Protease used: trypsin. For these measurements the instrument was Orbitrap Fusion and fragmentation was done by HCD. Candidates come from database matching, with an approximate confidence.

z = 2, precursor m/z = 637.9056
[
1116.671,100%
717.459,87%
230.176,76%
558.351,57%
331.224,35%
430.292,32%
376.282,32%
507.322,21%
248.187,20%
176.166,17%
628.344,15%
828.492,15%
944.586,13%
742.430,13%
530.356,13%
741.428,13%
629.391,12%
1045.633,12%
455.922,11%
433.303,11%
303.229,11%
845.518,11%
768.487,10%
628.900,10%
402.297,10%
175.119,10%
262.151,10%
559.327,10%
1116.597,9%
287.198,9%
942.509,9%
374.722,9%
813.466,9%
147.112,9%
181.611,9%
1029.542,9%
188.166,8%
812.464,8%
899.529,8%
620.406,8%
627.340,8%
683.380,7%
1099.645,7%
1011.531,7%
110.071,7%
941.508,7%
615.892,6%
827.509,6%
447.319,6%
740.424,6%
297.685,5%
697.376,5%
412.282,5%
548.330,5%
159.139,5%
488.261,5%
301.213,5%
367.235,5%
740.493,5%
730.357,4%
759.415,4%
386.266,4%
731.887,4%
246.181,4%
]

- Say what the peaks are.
  376.282,y1 +K(+229.16)
507.322,y2 +M
620.406,y3 +L
717.459,y4 +P
845.518,y5 +Q
944.586,y6 +V
331.224,b1 +(+229.16)-T
430.292,b2 +V
558.351,b3 +Q
768.487,b5 +PL
899.529,b6 +M
828.492,y5-NH3
412.282,b2-H2O
303.229,a1
402.297,a2
530.356,a3
740.493,a5
628.900,precursor-H2O(2+)
629.391,precursor-NH3(2+)

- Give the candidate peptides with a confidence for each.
  (+229.16)-TVQPLMK(+229.16)
P(correct): 0.98

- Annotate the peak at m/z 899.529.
  m/z 899.529: b6, the first 6 residues (TVQPLM), charge 1+.

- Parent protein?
  Ketol-acid reductoisomerase (NADP(+)) (ilvC, P58256), residues 117 to 123.

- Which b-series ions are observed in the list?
  b1, b2, b3, b5 and b6.